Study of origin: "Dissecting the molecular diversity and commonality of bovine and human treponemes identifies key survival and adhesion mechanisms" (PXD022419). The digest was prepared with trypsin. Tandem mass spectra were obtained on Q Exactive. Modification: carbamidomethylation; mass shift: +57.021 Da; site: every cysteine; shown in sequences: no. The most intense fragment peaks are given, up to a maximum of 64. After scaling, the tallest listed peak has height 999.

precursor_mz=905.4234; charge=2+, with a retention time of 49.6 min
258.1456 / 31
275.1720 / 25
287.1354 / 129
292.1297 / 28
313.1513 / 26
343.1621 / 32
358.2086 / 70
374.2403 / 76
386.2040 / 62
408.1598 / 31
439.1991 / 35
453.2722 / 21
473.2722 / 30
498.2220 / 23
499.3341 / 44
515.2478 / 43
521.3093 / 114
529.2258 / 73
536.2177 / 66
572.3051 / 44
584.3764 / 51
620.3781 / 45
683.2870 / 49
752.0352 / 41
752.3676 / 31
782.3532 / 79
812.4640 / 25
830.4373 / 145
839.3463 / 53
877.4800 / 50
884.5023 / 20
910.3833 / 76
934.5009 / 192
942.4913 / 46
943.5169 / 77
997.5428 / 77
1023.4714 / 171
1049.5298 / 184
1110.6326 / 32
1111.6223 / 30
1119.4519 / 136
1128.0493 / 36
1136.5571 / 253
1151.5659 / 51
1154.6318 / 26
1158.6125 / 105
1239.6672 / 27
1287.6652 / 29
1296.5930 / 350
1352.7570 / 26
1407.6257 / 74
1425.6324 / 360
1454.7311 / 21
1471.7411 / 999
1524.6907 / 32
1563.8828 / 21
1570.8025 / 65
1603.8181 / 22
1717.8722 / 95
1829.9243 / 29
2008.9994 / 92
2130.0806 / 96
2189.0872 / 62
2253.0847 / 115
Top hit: TANVECSNGGAEVFNLK
Conf.: fairly confident
Competing matches: none found
Modified residues: only the fixed ones | Molecular formula: C75H120N22O28S | Measured neutral mass: 1808.832 Da | Residues whose order the peaks leave open: T1-N3, C6-N8, G10-E12, N15-K17
Interpreted peaks: 287.1354 b3, 358.2086 a4, 374.2403 y3, 386.2040 b4, 498.2220 b5-NH3, 515.2478 b5, 521.3093 y4, 620.3781 y5, 877.4800 y8, 934.5009 y9, 1407.6257 y13-NH3
Looks chimeric with: AMGQENHAAIKPILEINANNPIVQK (3+), giving 275.1720 y2, 584.3764 y5, 812.4640 y7, 839.3463 b8, 910.3833 b9, 997.5428 y9, 1023.4714 b10, 1110.6326 y10, 1151.5659 b11, 1239.6672 y11, 1352.7570 y12, 2130.0806 b20